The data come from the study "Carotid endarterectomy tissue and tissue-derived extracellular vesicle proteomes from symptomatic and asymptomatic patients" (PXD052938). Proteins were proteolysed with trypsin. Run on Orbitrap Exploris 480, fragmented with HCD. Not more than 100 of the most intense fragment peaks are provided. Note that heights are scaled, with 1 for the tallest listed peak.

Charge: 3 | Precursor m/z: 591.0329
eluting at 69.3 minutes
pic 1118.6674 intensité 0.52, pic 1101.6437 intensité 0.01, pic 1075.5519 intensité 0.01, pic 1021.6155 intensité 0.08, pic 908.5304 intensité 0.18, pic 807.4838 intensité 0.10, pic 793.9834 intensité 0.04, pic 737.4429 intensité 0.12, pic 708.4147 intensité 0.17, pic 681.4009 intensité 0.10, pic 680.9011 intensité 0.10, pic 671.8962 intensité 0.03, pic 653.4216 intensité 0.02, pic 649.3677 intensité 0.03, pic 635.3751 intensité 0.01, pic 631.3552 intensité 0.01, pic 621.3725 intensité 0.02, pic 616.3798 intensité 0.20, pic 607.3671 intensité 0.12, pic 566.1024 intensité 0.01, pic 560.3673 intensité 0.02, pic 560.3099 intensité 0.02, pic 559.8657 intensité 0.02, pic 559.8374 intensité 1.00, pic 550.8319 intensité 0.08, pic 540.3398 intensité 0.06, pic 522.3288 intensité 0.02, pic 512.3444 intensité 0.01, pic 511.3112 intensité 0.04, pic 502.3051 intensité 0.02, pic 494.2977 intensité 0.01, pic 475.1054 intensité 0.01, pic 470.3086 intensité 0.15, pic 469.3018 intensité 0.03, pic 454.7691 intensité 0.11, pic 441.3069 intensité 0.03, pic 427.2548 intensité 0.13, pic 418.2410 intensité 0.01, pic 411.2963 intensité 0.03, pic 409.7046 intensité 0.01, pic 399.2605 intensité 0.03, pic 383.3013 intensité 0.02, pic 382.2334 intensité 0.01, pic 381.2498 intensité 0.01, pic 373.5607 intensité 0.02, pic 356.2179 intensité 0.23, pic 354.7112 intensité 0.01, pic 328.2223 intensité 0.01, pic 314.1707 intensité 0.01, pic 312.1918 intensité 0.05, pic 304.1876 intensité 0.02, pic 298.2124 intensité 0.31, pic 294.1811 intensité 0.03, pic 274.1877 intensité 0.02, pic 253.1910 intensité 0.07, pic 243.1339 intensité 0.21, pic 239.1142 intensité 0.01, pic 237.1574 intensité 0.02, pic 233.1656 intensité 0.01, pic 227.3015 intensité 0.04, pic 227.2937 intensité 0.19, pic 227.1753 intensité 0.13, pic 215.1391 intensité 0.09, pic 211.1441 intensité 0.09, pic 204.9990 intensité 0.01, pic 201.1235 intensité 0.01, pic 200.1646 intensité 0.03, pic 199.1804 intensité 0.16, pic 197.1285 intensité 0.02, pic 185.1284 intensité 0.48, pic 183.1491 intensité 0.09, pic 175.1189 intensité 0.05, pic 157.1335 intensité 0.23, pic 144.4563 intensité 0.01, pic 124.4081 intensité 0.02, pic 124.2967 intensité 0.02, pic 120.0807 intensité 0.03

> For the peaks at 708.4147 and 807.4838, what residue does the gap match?
For a gap of 99.0691, the match is valine (V), with residue mass 99.0684.

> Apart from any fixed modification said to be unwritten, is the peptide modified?
Negative.

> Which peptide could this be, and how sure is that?
IALLEIPLTVTHPVVR
Estimated probability: 99%
Runners-up: none found

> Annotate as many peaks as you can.
y1 (175.1189) | y2 (274.1877) | y4 (470.3086) | y5 (607.3671) | y5 2+ (304.1876) | y6 (708.4147) | y6 2+ (354.7112) | y7 (807.4838) | y8 (908.5304) | y8 2+ (454.7691) | y9 (1021.6155) | y9 2+ (511.3112) | y10 (1118.6674) | y10 2+ (559.8374) | y11 2+ (616.3798) | y12 2+ (680.9011) | y13 2+ (737.4429) | y14 2+ (793.9834) | b2 (185.1284) | b3 (298.2124) | b4 (411.2963) | b5 (540.3398) | b6 (653.4216) | y9-H2O 2+ (502.3051) | y10-NH3 (1101.6437) | y10-H2O 2+ (550.8319) | y12-H2O 2+ (671.8962) | b5-H2O (522.3288) | a2 (157.1335) | a4 (383.3013) | a5 (512.3444) | int IP-CO (183.1491) | int PV (197.1285) | int LL-CO (199.1804) | int TV (201.1235) | int IP (211.1441) | int LT (215.1391) | int LL (227.1753) | int TH (239.1142) | int LE (243.1339) | int PLT-H2O (294.1811) | int PLT (312.1918) | int LLE (356.2179) | int ALLE (427.2548) | int LLEI (469.3018) | int PLTVTH (649.3677) | y12 2+ isotope (681.4009)

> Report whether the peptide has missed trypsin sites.
No site was missed.

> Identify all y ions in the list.
y1, y2, y4, y5, y6, y7, y8, y9, y10, y11, y12, y13 and y14.

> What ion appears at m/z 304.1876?
The ion y5 2+ accounts for m/z 304.1876: the last 5 residues (HPVVR), charge 2+.

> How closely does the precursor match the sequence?
m/z (calc) = 591.0329; error = +0.1 ppm.